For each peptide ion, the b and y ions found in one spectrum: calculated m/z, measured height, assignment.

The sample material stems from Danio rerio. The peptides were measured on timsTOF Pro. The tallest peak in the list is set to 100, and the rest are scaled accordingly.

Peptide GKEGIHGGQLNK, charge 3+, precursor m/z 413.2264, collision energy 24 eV
(243.140,16%) = b5^2
(261.156,6%) = y2
(311.669,41%) = b6^2
(315.166,6%) = b3
(340.180,51%) = b7^2
(368.690,38%) = b8^2
(372.188,34%) = b4
(374.240,60%) = y3
(377.204,48%) = y7^2
(432.720,13%) = b9^2
(433.746,34%) = y8^2
(462.257,31%) = y9^2
(485.272,26%) = b5
(489.262,32%) = b10^2
(526.778,34%) = y10^2
(559.320,16%) = y5
(590.825,43%) = y11^2
(616.341,100%) = y6
(622.331,14%) = b6
(679.352,28%) = b7
(736.374,27%) = b8
(753.400,56%) = y7
(864.432,22%) = b9
(977.516,7%) = b10

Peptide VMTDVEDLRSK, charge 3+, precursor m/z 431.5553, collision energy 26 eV
(234.145,32%) = y2
(332.164,16%) = b3
(374.203,24%) = y6^2
(390.246,10%) = y3
(423.738,72%) = y7^2
(447.191,6%) = b4
(481.251,80%) = y8^2
(503.330,100%) = y4
(531.775,88%) = y9^2
(573.777,12%) = b10^2
(597.295,16%) = y10^2
(618.357,75%) = y5
(747.400,70%) = y6
(846.468,38%) = y7
(961.495,20%) = y8
(1062.543,17%) = y9

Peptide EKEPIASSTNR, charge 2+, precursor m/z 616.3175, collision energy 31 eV
(258.145,33%) = b2
(387.187,86%) = b3
(390.210,32%) = y3
(477.242,30%) = y4
(484.240,52%) = b4
(564.274,47%) = y5
(597.324,12%) = b5
(635.311,100%) = y6
(668.361,20%) = b6
(748.395,30%) = y7
(842.425,57%) = b8
(845.448,83%) = y8
(974.490,33%) = y9

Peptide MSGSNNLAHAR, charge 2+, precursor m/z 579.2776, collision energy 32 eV
(246.156,57%) = y2
(383.215,64%) = y3
(454.252,100%) = y4
(477.176,80%) = b5
(567.336,27%) = y5
(591.219,32%) = b6
(681.379,27%) = y6
(704.303,46%) = b7
(795.422,30%) = y7
(882.454,46%) = y8
(939.476,75%) = y9
(1026.508,51%) = y10

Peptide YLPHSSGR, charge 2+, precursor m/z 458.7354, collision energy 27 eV
(277.155,8%) = b2
(319.172,29%) = y3
(374.207,20%) = b3
(406.204,100%) = y4
(511.266,7%) = b4
(543.263,58%) = y5
(598.298,11%) = b5
(640.316,77%) = y6
(742.352,9%) = b7
(753.400,8%) = y7

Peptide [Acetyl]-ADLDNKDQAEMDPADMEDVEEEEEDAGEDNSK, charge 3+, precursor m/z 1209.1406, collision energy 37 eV
(342.166,25%) = b3
(348.188,18%) = y3
(457.193,32%) = b4
(463.215,100%) = y4
(571.236,30%) = b5
(571.752,40%) = b10^2
(592.257,54%) = y5
(649.279,42%) = y6
(694.785,34%) = b12^2
(699.331,26%) = b6
(720.316,29%) = y7
(740.782,45%) = y13^2
(743.312,22%) = b13^2
(778.830,18%) = b14^2
(790.316,35%) = y14^2
(835.343,8%) = y8
(836.344,42%) = b15^2
(942.416,31%) = b8
(964.385,15%) = y9
(966.385,33%) = b17^2
(977.871,25%) = y17^2
(1013.453,29%) = b9
(1023.899,48%) = b18^2
(1035.384,15%) = y18^2
(1073.433,17%) = b19^2
(1119.429,18%) = y20^2
(1137.954,30%) = b20^2
(1176.943,38%) = y21^2
(1222.471,55%) = y11
(1331.518,28%) = b23^2
(1342.503,26%) = y24^2
(1480.556,33%) = y13
(1582.104,31%) = b28^2

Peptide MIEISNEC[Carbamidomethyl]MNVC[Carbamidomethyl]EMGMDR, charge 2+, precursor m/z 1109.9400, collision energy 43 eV
(245.132,55%) = b2
(290.146,45%) = y2
(374.174,86%) = b3
(421.186,39%) = y3
(478.208,78%) = y4
(487.258,51%) = b4
(574.291,65%) = b5
(609.248,100%) = y5
(738.291,100%) = y6
(817.376,84%) = b7
(898.322,59%) = y7
(997.390,61%) = y8
(1111.433,98%) = y9
(1222.490,18%) = b10
(1321.558,63%) = b11
(1402.504,37%) = y11

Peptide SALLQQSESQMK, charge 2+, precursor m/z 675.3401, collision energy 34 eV
(272.160,68%) = b3
(278.153,19%) = y2
(385.245,44%) = b4
(406.212,20%) = y3
(493.244,37%) = y4
(513.303,33%) = b5
(622.286,31%) = y5
(641.362,22%) = b6
(709.319,74%) = y6
(728.394,17%) = b7
(837.377,58%) = y7
(857.436,7%) = b8
(965.436,100%) = y8
(1072.527,12%) = b10
(1078.520,15%) = y9
(1191.604,11%) = y10

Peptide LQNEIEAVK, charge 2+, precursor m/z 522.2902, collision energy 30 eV
(242.150,28%) = b2
(246.181,27%) = y2
(317.218,86%) = y3
(356.193,39%) = b3
(446.261,52%) = y4
(485.235,17%) = b4
(559.345,32%) = y5
(688.388,23%) = y6
(727.362,22%) = b6
(798.399,10%) = b7
(802.430,100%) = y7
(897.468,23%) = b8
(930.489,17%) = y8